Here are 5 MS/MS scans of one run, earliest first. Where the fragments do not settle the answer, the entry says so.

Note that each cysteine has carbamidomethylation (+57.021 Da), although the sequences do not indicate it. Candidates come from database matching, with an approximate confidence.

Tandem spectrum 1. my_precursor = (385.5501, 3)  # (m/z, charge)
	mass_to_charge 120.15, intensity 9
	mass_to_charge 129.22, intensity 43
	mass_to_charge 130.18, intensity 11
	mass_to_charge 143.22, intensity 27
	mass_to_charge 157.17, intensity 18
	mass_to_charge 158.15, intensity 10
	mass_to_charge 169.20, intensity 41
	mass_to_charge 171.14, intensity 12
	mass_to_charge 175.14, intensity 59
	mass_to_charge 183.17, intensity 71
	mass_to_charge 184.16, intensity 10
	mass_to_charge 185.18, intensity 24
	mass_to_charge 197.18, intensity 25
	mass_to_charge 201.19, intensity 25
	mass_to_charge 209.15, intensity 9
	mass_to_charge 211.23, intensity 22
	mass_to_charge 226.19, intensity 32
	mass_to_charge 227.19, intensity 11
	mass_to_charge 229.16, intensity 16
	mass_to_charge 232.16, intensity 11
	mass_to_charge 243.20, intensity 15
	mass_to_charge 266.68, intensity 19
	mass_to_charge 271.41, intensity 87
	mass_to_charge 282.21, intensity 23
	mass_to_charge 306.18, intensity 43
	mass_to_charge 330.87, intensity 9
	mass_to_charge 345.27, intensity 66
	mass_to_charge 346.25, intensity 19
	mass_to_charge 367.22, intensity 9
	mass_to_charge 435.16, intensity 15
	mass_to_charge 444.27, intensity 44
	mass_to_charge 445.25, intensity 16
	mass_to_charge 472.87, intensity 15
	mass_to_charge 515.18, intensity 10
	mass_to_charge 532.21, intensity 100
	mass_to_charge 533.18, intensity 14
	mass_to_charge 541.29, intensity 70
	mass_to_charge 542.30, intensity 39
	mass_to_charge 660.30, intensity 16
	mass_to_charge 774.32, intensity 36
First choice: PLAVNKPEMR (firm)
Interpreted peaks:
	mass_to_charge 120.15, intensity 9, annotation n/a
	mass_to_charge 129.22, intensity 43, annotation n/a
	mass_to_charge 130.18, intensity 11, annotation n/a
	mass_to_charge 143.22, intensity 27, annotation n/a
	mass_to_charge 157.17, intensity 18, annotation y1-H2O
	mass_to_charge 158.15, intensity 10, annotation n/a
	mass_to_charge 169.20, intensity 41, annotation n/a
	mass_to_charge 171.14, intensity 12, annotation n/a
	mass_to_charge 175.14, intensity 59, annotation y1
	mass_to_charge 183.17, intensity 71, annotation a2
	mass_to_charge 184.16, intensity 10, annotation n/a
	mass_to_charge 185.18, intensity 24, annotation n/a
	mass_to_charge 197.18, intensity 25, annotation n/a
	mass_to_charge 201.19, intensity 25, annotation n/a
	mass_to_charge 209.15, intensity 9, annotation n/a
	mass_to_charge 211.23, intensity 22, annotation b2
	mass_to_charge 226.19, intensity 32, annotation n/a
	mass_to_charge 227.19, intensity 11, annotation n/a
	mass_to_charge 229.16, intensity 16, annotation n/a
	mass_to_charge 232.16, intensity 11, annotation n/a
	mass_to_charge 243.20, intensity 15, annotation n/a
	mass_to_charge 266.68, intensity 19, annotation y4^2
	mass_to_charge 271.41, intensity 87, annotation n/a
	mass_to_charge 282.21, intensity 23, annotation b3
	mass_to_charge 306.18, intensity 43, annotation y2
	mass_to_charge 330.87, intensity 9, annotation y5^2
	mass_to_charge 345.27, intensity 66, annotation n/a
	mass_to_charge 346.25, intensity 19, annotation n/a
	mass_to_charge 367.22, intensity 9, annotation n/a
	mass_to_charge 435.16, intensity 15, annotation y3
	mass_to_charge 444.27, intensity 44, annotation n/a
	mass_to_charge 445.25, intensity 16, annotation n/a
	mass_to_charge 472.87, intensity 15, annotation y8^2
	mass_to_charge 515.18, intensity 10, annotation y4-NH3
	mass_to_charge 532.21, intensity 100, annotation y4
	mass_to_charge 533.18, intensity 14, annotation y4+i
	mass_to_charge 541.29, intensity 70, annotation n/a
	mass_to_charge 542.30, intensity 39, annotation n/a
	mass_to_charge 660.30, intensity 16, annotation y5
	mass_to_charge 774.32, intensity 36, annotation y6

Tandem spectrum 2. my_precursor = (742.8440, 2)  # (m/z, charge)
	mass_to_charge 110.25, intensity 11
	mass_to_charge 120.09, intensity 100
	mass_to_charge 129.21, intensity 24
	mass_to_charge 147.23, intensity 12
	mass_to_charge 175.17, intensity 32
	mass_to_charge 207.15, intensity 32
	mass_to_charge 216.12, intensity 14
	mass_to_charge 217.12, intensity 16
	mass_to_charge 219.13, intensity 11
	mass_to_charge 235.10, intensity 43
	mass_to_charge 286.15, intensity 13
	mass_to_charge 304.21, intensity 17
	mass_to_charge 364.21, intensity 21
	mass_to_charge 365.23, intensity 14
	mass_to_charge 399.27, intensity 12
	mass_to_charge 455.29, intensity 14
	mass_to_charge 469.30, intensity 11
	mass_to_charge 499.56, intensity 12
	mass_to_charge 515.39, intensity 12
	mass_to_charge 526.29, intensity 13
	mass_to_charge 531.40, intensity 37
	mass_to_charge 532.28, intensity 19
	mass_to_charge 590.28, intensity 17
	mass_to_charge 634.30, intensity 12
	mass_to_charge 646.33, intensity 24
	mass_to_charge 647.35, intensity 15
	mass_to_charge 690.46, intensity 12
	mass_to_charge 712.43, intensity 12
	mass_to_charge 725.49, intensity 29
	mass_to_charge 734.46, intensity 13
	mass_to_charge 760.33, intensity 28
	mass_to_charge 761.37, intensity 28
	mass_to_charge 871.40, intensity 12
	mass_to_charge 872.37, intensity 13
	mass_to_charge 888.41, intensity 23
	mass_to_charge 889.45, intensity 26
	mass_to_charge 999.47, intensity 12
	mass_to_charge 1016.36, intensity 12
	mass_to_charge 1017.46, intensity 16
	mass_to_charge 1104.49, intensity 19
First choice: FSFSQQNN[+0.9840]NIER (tentative); else FSFSQQNNN[+0.9840]IER (tentative)
Interpreted peaks (first sequence):
	mass_to_charge 110.25, intensity 11, annotation n/a
	mass_to_charge 120.09, intensity 100, annotation n/a
	mass_to_charge 129.21, intensity 24, annotation n/a
	mass_to_charge 147.23, intensity 12, annotation n/a
	mass_to_charge 175.17, intensity 32, annotation y1
	mass_to_charge 207.15, intensity 32, annotation a2
	mass_to_charge 216.12, intensity 14, annotation n/a
	mass_to_charge 217.12, intensity 16, annotation b2-H2O
	mass_to_charge 219.13, intensity 11, annotation n/a
	mass_to_charge 235.10, intensity 43, annotation b2
	mass_to_charge 286.15, intensity 13, annotation y2-H2O
	mass_to_charge 304.21, intensity 17, annotation y2
	mass_to_charge 364.21, intensity 21, annotation b3-H2O
	mass_to_charge 365.23, intensity 14, annotation n/a
	mass_to_charge 399.27, intensity 12, annotation y3-H2O
	mass_to_charge 455.29, intensity 14, annotation n/a
	mass_to_charge 469.30, intensity 11, annotation b4
	mass_to_charge 499.56, intensity 12, annotation n/a
	mass_to_charge 515.39, intensity 12, annotation n/a
	mass_to_charge 526.29, intensity 13, annotation n/a
	mass_to_charge 531.40, intensity 37, annotation y4
	mass_to_charge 532.28, intensity 19, annotation n/a
	mass_to_charge 590.28, intensity 17, annotation n/a
	mass_to_charge 634.30, intensity 12, annotation n/a
	mass_to_charge 646.33, intensity 24, annotation y5
	mass_to_charge 647.35, intensity 15, annotation n/a
	mass_to_charge 690.46, intensity 12, annotation n/a
	mass_to_charge 712.43, intensity 12, annotation n/a
	mass_to_charge 725.49, intensity 29, annotation b6
	mass_to_charge 734.46, intensity 13, annotation n/a
	mass_to_charge 760.33, intensity 28, annotation y6
	mass_to_charge 761.37, intensity 28, annotation n/a
	mass_to_charge 871.40, intensity 12, annotation y7-NH3
	mass_to_charge 872.37, intensity 13, annotation n/a
	mass_to_charge 888.41, intensity 23, annotation y7
	mass_to_charge 889.45, intensity 26, annotation n/a
	mass_to_charge 999.47, intensity 12, annotation y8-NH3
	mass_to_charge 1016.36, intensity 12, annotation y8
	mass_to_charge 1017.46, intensity 16, annotation n/a
	mass_to_charge 1104.49, intensity 19, annotation n/a

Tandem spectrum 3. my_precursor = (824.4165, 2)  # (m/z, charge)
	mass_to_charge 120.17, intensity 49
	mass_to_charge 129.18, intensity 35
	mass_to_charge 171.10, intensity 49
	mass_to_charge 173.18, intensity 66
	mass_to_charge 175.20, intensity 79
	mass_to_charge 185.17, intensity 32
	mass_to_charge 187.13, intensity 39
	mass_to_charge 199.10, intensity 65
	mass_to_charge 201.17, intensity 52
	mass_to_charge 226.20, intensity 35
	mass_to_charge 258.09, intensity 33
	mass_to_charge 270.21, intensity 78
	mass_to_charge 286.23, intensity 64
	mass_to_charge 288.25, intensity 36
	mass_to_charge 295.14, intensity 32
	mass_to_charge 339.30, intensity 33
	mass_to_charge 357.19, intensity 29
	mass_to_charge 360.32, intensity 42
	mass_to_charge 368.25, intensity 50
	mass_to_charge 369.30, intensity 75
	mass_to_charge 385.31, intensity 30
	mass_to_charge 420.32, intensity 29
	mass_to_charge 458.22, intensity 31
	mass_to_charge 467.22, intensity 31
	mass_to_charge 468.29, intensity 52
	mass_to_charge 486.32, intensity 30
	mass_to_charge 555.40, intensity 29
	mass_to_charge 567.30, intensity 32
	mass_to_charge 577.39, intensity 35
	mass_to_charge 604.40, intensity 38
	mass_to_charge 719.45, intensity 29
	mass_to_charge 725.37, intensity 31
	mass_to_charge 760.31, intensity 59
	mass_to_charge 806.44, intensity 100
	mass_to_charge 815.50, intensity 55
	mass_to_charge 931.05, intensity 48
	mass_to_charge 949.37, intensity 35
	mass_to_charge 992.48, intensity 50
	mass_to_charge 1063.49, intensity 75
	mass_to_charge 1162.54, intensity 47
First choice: SISVVVNN[+0.9840]DDATTGVR (good); else SISVVVN[+0.9840]NDDATTGVR (speculative)
Interpreted peaks (first sequence):
	mass_to_charge 120.17, intensity 49, annotation n/a
	mass_to_charge 129.18, intensity 35, annotation n/a
	mass_to_charge 171.10, intensity 49, annotation n/a
	mass_to_charge 173.18, intensity 66, annotation a2
	mass_to_charge 175.20, intensity 79, annotation y1
	mass_to_charge 185.17, intensity 32, annotation n/a
	mass_to_charge 187.13, intensity 39, annotation n/a
	mass_to_charge 199.10, intensity 65, annotation n/a
	mass_to_charge 201.17, intensity 52, annotation b2
	mass_to_charge 226.20, intensity 35, annotation n/a
	mass_to_charge 258.09, intensity 33, annotation n/a
	mass_to_charge 270.21, intensity 78, annotation b3-H2O
	mass_to_charge 286.23, intensity 64, annotation n/a
	mass_to_charge 288.25, intensity 36, annotation b3
	mass_to_charge 295.14, intensity 32, annotation n/a
	mass_to_charge 339.30, intensity 33, annotation n/a
	mass_to_charge 357.19, intensity 29, annotation n/a
	mass_to_charge 360.32, intensity 42, annotation n/a
	mass_to_charge 368.25, intensity 50, annotation n/a
	mass_to_charge 369.30, intensity 75, annotation b4-H2O
	mass_to_charge 385.31, intensity 30, annotation n/a
	mass_to_charge 420.32, intensity 29, annotation n/a
	mass_to_charge 458.22, intensity 31, annotation n/a
	mass_to_charge 467.22, intensity 31, annotation n/a
	mass_to_charge 468.29, intensity 52, annotation b5-H2O
	mass_to_charge 486.32, intensity 30, annotation b5
	mass_to_charge 555.40, intensity 29, annotation n/a
	mass_to_charge 567.30, intensity 32, annotation b6-H2O
	mass_to_charge 577.39, intensity 35, annotation n/a
	mass_to_charge 604.40, intensity 38, annotation y6
	mass_to_charge 719.45, intensity 29, annotation y7
	mass_to_charge 725.37, intensity 31, annotation n/a
	mass_to_charge 760.31, intensity 59, annotation n/a
	mass_to_charge 806.44, intensity 100, annotation n/a
	mass_to_charge 815.50, intensity 55, annotation prec-H2O^2
	mass_to_charge 931.05, intensity 48, annotation n/a
	mass_to_charge 949.37, intensity 35, annotation y9
	mass_to_charge 992.48, intensity 50, annotation n/a
	mass_to_charge 1063.49, intensity 75, annotation y10
	mass_to_charge 1162.54, intensity 47, annotation y11

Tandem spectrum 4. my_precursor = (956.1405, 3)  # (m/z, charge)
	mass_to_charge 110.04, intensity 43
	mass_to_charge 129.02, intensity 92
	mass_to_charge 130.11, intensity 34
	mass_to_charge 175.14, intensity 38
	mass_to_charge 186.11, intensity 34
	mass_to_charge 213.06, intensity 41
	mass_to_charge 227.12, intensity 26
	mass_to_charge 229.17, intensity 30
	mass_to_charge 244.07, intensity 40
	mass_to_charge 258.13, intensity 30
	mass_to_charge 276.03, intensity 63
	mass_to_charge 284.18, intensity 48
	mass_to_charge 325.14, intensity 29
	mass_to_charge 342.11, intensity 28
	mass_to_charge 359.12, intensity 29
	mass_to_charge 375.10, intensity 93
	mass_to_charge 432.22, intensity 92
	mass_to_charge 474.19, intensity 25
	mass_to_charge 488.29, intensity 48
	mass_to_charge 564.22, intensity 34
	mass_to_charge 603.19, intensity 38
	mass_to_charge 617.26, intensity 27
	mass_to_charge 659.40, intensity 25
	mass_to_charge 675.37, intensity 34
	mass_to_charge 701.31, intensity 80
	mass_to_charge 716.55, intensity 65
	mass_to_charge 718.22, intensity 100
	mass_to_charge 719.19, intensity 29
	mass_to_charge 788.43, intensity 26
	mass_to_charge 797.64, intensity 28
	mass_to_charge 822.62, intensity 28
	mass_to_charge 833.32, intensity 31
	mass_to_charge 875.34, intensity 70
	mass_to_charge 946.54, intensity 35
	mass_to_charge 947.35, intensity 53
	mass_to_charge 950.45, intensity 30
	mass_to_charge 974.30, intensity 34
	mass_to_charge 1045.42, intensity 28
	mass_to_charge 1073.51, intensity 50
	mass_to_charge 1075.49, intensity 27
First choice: RPVYSN[+0.9840]GQAVKDDPDFSISLGADGISR selected as M+1 (good)
Interpreted peaks:
	mass_to_charge 110.04, intensity 43, annotation n/a
	mass_to_charge 129.02, intensity 92, annotation a1
	mass_to_charge 130.11, intensity 34, annotation n/a
	mass_to_charge 175.14, intensity 38, annotation y1
	mass_to_charge 186.11, intensity 34, annotation n/a
	mass_to_charge 213.06, intensity 41, annotation n/a
	mass_to_charge 227.12, intensity 26, annotation n/a
	mass_to_charge 229.17, intensity 30, annotation n/a
	mass_to_charge 244.07, intensity 40, annotation n/a
	mass_to_charge 258.13, intensity 30, annotation n/a
	mass_to_charge 276.03, intensity 63, annotation n/a
	mass_to_charge 284.18, intensity 48, annotation n/a
	mass_to_charge 325.14, intensity 29, annotation a3
	mass_to_charge 342.11, intensity 28, annotation n/a
	mass_to_charge 359.12, intensity 29, annotation n/a
	mass_to_charge 375.10, intensity 93, annotation y3
	mass_to_charge 432.22, intensity 92, annotation y4
	mass_to_charge 474.19, intensity 25, annotation n/a
	mass_to_charge 488.29, intensity 48, annotation n/a
	mass_to_charge 564.22, intensity 34, annotation n/a
	mass_to_charge 603.19, intensity 38, annotation b5
	mass_to_charge 617.26, intensity 27, annotation n/a
	mass_to_charge 659.40, intensity 25, annotation n/a
	mass_to_charge 675.37, intensity 34, annotation y7
	mass_to_charge 701.31, intensity 80, annotation n/a
	mass_to_charge 716.55, intensity 65, annotation b13^2 or y21^3
	mass_to_charge 718.22, intensity 100, annotation b6 or y14^2
	mass_to_charge 719.19, intensity 29, annotation n/a
	mass_to_charge 788.43, intensity 26, annotation y8
	mass_to_charge 797.64, intensity 28, annotation n/a
	mass_to_charge 822.62, intensity 28, annotation b15^2
	mass_to_charge 833.32, intensity 31, annotation y16^2
	mass_to_charge 875.34, intensity 70, annotation y9
	mass_to_charge 946.54, intensity 35, annotation y18^2
	mass_to_charge 947.35, intensity 53, annotation n/a
	mass_to_charge 950.45, intensity 30, annotation n/a
	mass_to_charge 974.30, intensity 34, annotation b9
	mass_to_charge 1045.42, intensity 28, annotation a10
	mass_to_charge 1073.51, intensity 50, annotation b10
	mass_to_charge 1075.49, intensity 27, annotation y11

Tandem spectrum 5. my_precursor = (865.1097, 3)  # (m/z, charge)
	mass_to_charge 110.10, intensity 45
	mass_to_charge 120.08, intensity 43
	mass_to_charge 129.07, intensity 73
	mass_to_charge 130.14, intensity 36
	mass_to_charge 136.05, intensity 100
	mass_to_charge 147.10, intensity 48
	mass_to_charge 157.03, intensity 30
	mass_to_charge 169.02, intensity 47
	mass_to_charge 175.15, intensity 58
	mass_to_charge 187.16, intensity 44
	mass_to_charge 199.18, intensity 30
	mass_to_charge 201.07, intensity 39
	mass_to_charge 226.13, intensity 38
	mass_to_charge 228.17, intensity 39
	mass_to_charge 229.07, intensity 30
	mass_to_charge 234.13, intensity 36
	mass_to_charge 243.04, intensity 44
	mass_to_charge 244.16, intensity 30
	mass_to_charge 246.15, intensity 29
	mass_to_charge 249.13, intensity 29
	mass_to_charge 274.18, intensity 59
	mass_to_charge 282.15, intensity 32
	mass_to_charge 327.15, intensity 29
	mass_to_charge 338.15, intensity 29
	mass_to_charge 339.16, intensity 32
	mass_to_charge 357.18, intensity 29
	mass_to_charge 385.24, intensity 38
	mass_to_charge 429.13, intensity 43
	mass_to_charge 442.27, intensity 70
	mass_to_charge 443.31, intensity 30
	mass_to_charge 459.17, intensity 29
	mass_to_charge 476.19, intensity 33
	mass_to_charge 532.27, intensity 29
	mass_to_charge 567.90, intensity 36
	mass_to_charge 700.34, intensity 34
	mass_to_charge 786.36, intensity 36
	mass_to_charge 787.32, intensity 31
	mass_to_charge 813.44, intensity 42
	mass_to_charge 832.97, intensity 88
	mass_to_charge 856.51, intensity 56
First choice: TMDTHLYFEGELIDAATNKPVVK selected as M+1 (tentative)
Interpreted peaks:
	mass_to_charge 110.10, intensity 45, annotation H immonium
	mass_to_charge 120.08, intensity 43, annotation F immonium
	mass_to_charge 129.07, intensity 73, annotation y1-H2O
	mass_to_charge 130.14, intensity 36, annotation n/a
	mass_to_charge 136.05, intensity 100, annotation Y immonium
	mass_to_charge 147.10, intensity 48, annotation y1
	mass_to_charge 157.03, intensity 30, annotation n/a
	mass_to_charge 169.02, intensity 47, annotation n/a
	mass_to_charge 175.15, intensity 58, annotation n/a
	mass_to_charge 187.16, intensity 44, annotation n/a
	mass_to_charge 199.18, intensity 30, annotation n/a
	mass_to_charge 201.07, intensity 39, annotation n/a
	mass_to_charge 226.13, intensity 38, annotation n/a
	mass_to_charge 228.17, intensity 39, annotation y2-H2O
	mass_to_charge 229.07, intensity 30, annotation n/a
	mass_to_charge 234.13, intensity 36, annotation n/a
	mass_to_charge 243.04, intensity 44, annotation n/a
	mass_to_charge 244.16, intensity 30, annotation n/a
	mass_to_charge 246.15, intensity 29, annotation y2
	mass_to_charge 249.13, intensity 29, annotation n/a
	mass_to_charge 274.18, intensity 59, annotation n/a
	mass_to_charge 282.15, intensity 32, annotation n/a
	mass_to_charge 327.15, intensity 29, annotation y3-H2O
	mass_to_charge 338.15, intensity 29, annotation n/a
	mass_to_charge 339.16, intensity 32, annotation n/a
	mass_to_charge 357.18, intensity 29, annotation n/a
	mass_to_charge 385.24, intensity 38, annotation n/a
	mass_to_charge 429.13, intensity 43, annotation n/a
	mass_to_charge 442.27, intensity 70, annotation y4
	mass_to_charge 443.31, intensity 30, annotation n/a
	mass_to_charge 459.17, intensity 29, annotation n/a
	mass_to_charge 476.19, intensity 33, annotation n/a
	mass_to_charge 532.27, intensity 29, annotation n/a
	mass_to_charge 567.90, intensity 36, annotation n/a
	mass_to_charge 700.34, intensity 34, annotation n/a
	mass_to_charge 786.36, intensity 36, annotation n/a
	mass_to_charge 787.32, intensity 31, annotation n/a
	mass_to_charge 813.44, intensity 42, annotation n/a
	mass_to_charge 832.97, intensity 88, annotation n/a
	mass_to_charge 856.51, intensity 56, annotation y8

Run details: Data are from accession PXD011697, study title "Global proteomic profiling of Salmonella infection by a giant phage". Source organism: Salmonella phage SPN3US. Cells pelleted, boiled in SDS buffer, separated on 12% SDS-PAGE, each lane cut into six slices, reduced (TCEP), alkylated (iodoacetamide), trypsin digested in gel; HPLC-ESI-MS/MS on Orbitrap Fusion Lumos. The proteins were cleaved with trypsin. MS/MS acquired on Orbitrap Fusion Lumos. Fragment tolerance: 0.5 m/z.